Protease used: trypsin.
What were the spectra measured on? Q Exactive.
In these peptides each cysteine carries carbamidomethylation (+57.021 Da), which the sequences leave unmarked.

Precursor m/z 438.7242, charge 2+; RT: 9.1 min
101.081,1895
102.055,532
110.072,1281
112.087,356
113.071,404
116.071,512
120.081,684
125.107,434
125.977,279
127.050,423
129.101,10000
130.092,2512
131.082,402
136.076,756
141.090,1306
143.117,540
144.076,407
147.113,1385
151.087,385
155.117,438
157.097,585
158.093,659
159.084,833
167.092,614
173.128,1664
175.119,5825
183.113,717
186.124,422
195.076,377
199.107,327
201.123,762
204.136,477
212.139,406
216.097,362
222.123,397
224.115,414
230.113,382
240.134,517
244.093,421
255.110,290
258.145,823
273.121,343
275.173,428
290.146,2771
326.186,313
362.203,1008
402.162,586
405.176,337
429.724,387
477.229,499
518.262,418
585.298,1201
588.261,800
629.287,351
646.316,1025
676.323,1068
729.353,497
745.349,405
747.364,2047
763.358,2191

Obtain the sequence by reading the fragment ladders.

The precursor at m/z 438.7242, charge 2+, has a neutral mass of 875.434 Da.

With water plus a proton (19.018) as the starting point, the y ladder from the C-terminus reads:
y1 147.113: +128.095 = K
y2 275.173: +128.060 = Q
y3 362.203: +87.030 = S
y4 477.229: +115.026 = D
y6 676.323: +199.094 = a gap that may be A + Q (this step gives no order)
y7 763.358: +87.035 = S
From the end of the y ladder to the whole peptide (MH+): 113.08 = L/I

Result: LS{199.094}DSQK, incomplete where a mass is shown. Read L as L or I.

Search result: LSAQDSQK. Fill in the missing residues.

AQ weighs 199.096, for the gap of 199.094.
Its calculated mass is 875.435 Da, and the precursor gives 875.434.

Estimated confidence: very strong, 99%
Peak assignments:
- 147.113: y1
- 275.173: y2
- 362.203: y3
- 477.229: y4
- 676.323: y6
- 763.358: y7
- 201.123: b2
- 129.101: y1-H2O
- 258.145: y2-NH3
- 230.113: y4-H2O 2+
- 588.261: y5-NH3
- 745.349: y7-H2O
- 183.113: b2-H2O
- 173.128: a2
- 429.724: prec-H2O 2+
- 402.162: internal-SAQD